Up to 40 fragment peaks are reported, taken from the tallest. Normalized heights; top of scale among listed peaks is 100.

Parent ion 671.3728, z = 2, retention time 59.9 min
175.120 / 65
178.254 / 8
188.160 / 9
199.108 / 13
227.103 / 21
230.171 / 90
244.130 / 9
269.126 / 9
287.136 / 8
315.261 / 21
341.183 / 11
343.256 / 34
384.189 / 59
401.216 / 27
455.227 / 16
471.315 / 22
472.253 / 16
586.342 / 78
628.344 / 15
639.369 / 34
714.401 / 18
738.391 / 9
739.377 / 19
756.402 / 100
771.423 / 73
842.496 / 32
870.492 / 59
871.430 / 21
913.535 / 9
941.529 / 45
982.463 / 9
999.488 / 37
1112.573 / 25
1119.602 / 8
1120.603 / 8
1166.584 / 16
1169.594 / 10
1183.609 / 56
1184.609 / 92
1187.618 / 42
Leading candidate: [TMT6plex]-LQDQGVAPER
Reliability: 0.99
Theoretical neutral mass: 1340.7251 Da
Precursor mass error: +4.4 ppm
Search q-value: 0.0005
Protein match: Rhodanese domain protein (Dhaf_3866, B8FS94)
Taxon: Desulfitobacterium hafniense
Observed mass: 1340.731 Da
Peptide ends: one end was not made by the enzyme
Order taken from the database: P8-E9
Peak labels: 175.12: y1 | 401.22: y3 | 472.25: y4 | 628.34: y6 | 756.40: y7 | 871.43: y8 | 999.49: y9 | 343.26: b1 | 471.32: b2 | 586.34: b3 | 714.40: b4 | 771.42: b5 | 870.49: b6 | 941.53: b7 | 287.14: y2-NH3 | 384.19: y3-NH3 | 455.23: y4-NH3 | 738.39: y7-H2O | 739.38: y7-NH3 | 982.46: y9-NH3 | 315.26: a1 | 842.50: a6 | 913.54: a7 | 199.11: internal PE-CO | 227.10: internal PE | 230.17: intact tag

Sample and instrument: Sample species: Desulfitobacterium hafniense DCB-2. Digest: trypsin. Measured on Orbitrap Fusion Lumos (HCD).